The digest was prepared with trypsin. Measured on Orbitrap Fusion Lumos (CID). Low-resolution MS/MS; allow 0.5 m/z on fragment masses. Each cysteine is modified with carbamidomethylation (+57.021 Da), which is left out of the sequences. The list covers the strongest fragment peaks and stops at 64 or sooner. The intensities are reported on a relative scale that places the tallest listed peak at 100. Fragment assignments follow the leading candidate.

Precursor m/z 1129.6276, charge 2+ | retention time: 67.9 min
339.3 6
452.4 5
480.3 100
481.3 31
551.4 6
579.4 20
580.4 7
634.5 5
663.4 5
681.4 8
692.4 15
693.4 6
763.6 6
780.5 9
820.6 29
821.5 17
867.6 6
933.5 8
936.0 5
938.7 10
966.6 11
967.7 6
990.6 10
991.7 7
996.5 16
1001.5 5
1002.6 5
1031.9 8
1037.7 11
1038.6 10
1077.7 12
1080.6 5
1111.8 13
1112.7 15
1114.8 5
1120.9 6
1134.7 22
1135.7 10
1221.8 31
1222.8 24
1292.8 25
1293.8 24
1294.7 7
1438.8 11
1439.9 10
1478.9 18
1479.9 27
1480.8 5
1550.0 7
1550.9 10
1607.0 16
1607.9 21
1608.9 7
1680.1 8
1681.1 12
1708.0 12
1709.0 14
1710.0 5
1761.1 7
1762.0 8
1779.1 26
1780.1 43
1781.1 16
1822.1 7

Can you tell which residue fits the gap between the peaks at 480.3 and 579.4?
The residue mass of valine (V) is 99.1, which matches the gap of 99.1.

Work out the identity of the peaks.
480.3 -> y(4); 579.4 -> y(5) +V; 692.4 -> y(6) +L; 763.6 -> y(7) +A; 820.6 -> y(8) +G; 990.6 -> y(10) +GI; 1077.7 -> y(11) +S; 1134.7 -> y(12) +G; 1221.8 -> y(13) +S; 1292.8 -> y(14) +A; 1478.9 -> y(15) +W; 1550.0 -> y(16) +A; 1607.0 -> y(17) +G; 1708.0 -> y(18) +T; 1031.9 -> y(22)^2+; 551.4 -> b(6); 780.5 -> b(9) +TGA; 966.6 -> b(10) +W; 1037.7 -> b(11) +A; 1438.8 -> b(16); 1680.1 -> b(19) +GAL; 1779.1 -> b(20) +V; 634.5 -> b(7)-H2O; 1761.1 -> b(20)-H2O; 339.3 -> a(4); 681.4 -> a(8); 938.7 -> a(10); 1120.9 -> p-H2O^2+; 481.3 -> y(4) iso1; 580.4 -> y(5) iso1; 693.4 -> y(6) iso1; 821.5 -> y(8) iso1; 967.7 -> b(10) iso1; 991.7 -> y(10) iso1; 1135.7 -> y(12) iso1; 1222.8 -> y(13) iso1; 1293.8 -> y(14) iso1; 1439.9 -> b(16) iso1; 1709.0 -> y(18) iso1; 1762.0 -> b(20)-H2O iso1

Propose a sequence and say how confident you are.
VPGLALTGAWASGSGIGALVPHAR
Est. probability: 99%

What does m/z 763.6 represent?
For m/z 763.6, the assignment is y(7): the last 7 residues (ALVPHAR), charge 1+.

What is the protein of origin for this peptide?
Protoporphyrinogen oxidase (H641_05350, U1GIZ4), residues 463 to 486; it is shared, with other genes numbering 1.

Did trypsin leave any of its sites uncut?
The peptide contains none.